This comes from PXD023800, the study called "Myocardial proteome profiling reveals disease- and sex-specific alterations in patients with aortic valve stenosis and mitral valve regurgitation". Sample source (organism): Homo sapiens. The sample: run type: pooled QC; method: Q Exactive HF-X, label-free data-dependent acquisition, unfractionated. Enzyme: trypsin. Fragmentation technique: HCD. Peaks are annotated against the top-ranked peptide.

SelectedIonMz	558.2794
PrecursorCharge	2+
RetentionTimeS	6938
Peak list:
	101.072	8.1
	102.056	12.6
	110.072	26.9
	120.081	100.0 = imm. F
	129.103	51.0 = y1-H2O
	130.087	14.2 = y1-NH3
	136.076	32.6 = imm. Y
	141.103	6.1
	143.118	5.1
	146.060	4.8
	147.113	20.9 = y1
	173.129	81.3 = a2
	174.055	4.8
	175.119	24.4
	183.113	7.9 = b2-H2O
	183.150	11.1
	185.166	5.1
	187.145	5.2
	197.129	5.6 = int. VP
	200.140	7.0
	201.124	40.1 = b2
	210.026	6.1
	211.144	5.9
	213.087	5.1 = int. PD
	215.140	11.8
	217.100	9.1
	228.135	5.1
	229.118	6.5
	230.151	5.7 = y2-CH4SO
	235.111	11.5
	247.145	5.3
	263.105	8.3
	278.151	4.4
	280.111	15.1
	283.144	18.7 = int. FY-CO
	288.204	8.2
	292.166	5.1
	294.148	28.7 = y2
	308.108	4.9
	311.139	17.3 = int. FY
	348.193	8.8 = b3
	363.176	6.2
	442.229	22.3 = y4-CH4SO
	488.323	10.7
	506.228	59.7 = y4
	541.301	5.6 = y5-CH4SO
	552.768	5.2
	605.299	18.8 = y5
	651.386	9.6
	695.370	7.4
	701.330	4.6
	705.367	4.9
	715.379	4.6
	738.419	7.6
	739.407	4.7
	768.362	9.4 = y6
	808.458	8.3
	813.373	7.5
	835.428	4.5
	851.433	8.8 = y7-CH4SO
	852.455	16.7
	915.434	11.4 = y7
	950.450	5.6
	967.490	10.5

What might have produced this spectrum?
SIFYVPDM[Oxidation]K
Confidence: 0.95
Also possible: none

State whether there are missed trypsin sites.
Missed sites: 0.

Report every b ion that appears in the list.
b2 and b3.

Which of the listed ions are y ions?
y1, y2, y4, y5, y6 and y7.

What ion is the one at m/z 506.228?
The peak at m/z 506.228 is y4: the last 4 residues (PDMK), charge 1+.